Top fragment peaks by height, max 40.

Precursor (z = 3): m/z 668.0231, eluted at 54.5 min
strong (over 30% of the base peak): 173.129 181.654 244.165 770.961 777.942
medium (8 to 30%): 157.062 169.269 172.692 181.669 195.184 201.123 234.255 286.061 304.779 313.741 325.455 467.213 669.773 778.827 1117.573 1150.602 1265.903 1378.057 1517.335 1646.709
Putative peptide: SIC(cam)SPLVKLNSETDITPK [60%]
Labelled peaks: [(244.17, "y2"), (1117.57, "y10"), (777.94, "y14(2+)"), (201.12, "b2"), (173.13, "a2")]

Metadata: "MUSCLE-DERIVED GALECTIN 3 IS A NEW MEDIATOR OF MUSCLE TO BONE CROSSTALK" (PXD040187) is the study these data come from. The sample material stems from Mus musculus. Proteolysis: trypsin. MS/MS acquired on Q Exactive.